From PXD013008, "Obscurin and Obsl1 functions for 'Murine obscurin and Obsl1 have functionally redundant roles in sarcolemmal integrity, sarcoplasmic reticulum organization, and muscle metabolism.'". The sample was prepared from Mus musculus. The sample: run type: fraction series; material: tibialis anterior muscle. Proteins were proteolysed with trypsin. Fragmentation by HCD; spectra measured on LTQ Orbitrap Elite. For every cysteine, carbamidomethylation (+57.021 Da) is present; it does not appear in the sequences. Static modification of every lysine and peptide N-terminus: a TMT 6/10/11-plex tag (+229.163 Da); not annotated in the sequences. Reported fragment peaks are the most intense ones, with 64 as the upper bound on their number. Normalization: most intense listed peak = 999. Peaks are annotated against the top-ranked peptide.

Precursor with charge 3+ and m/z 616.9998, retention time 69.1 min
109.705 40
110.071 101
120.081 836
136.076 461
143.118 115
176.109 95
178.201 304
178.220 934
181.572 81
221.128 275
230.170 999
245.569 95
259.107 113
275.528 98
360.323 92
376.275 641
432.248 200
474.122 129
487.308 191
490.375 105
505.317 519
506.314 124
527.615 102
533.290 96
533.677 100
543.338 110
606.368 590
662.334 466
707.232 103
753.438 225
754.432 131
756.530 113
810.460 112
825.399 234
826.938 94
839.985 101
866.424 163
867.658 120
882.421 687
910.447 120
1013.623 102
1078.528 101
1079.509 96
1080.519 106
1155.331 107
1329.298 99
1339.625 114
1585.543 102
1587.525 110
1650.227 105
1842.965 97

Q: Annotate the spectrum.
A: [(376.28, "y1 +K"), (505.32, "y2 +E"), (606.37, "y3 +T"), (753.44, "y4 +F"), (432.25, "b1 +W(+15.99)"), (533.29, "b2 +T"), (662.33, "b3 +E"), (825.40, "b4 +Y"), (882.42, "b5 +G"), (487.31, "y2-H2O"), (1078.53, "b7-H2O"), (120.08, "imm. F"), (136.08, "imm. Y"), (230.17, "intact tag")]

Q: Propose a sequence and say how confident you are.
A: W(+15.99)TEYGLTFTEK (confidence 90%)

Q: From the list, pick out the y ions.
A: y1, y2, y3 and y4.

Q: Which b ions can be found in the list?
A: b1, b2, b3, b4 and b5.

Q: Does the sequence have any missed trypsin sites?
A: None were missed.

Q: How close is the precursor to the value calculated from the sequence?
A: Since the calculated m/z is 616.9976, the error works out to +3.5 ppm.